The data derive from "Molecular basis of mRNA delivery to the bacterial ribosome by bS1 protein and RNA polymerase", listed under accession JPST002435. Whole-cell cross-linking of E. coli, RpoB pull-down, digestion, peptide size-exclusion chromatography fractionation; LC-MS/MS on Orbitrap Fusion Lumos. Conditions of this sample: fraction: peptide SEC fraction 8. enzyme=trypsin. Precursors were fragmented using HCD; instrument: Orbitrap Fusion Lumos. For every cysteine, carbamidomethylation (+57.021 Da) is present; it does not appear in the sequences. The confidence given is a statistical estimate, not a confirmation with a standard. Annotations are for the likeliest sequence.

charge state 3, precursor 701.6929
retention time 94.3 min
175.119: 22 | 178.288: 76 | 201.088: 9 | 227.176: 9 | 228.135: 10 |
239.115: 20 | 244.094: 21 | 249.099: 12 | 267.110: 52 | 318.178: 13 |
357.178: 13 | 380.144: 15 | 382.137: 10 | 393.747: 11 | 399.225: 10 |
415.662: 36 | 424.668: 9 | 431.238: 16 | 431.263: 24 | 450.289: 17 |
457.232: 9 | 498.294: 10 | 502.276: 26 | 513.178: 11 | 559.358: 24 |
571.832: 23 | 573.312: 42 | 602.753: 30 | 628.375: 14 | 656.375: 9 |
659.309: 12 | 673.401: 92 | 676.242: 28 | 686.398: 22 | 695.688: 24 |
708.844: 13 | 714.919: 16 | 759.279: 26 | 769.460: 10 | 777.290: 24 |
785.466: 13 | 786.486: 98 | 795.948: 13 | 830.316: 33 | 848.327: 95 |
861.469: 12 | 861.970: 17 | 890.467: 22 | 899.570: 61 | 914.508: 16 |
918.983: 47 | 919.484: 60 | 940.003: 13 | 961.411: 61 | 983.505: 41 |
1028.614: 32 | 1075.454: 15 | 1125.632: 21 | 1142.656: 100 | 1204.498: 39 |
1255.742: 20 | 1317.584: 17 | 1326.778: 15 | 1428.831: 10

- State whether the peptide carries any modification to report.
  Yes. The peptide carries the following: methylation on E16.

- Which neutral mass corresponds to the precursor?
  2102.057 Da = 3 × (m/z − 1.00728).

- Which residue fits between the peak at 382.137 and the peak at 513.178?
  Delta = 131.041; match: methionine (M) (residue mass 131.040).

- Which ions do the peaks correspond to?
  {"175.119": "y1 +R", "318.178": "y2 +E[Methyl]", "431.263": "y3 +L", "559.358": "y4 +K", "673.401": "y5 +N", "786.486": "y6 +I", "393.747": "y6^2", "899.570": "y7 +L", "450.289": "y7^2", "1028.614": "y8 +E", "1142.656": "y9 +N", "571.832": "y9^2", "1255.742": "y10 +I", "628.375": "y10^2", "1326.778": "y11 +A", "795.948": "y13^2 +YT", "861.469": "y14^2 +M", "918.983": "y15^2 +D", "983.505": "y16^2 +E", "267.110": "b2 +HE", "382.137": "b3 +D", "513.178": "b4 +M", "676.242": "b5 +Y", "777.290": "b6 +T", "848.327": "b7 +A", "424.668": "b7^2", "961.411": "b8 +I", "1075.454": "b9 +N", "1204.498": "b10 +E", "602.753": "b10^2", "1317.584": "b11 +L", "656.375": "y5-17", "769.460": "y6-17", "1125.632": "y9-17", "249.099": "b2-18", "759.279": "b6-18", "380.144": "b6-18^2", "830.316": "b7-18", "415.662": "b7-18^2", "239.115": "a2", "695.688": "prec-18^3", "227.176": "internal-LI", "228.135": "internal-IN", "244.094": "internal-NE", "357.178": "internal-INE", "861.970": "y14^2 iso1", "919.484": "y15^2 iso1"}

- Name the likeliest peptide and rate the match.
  HEDMYTAINELINKLE[Methyl]R
Probability: 90%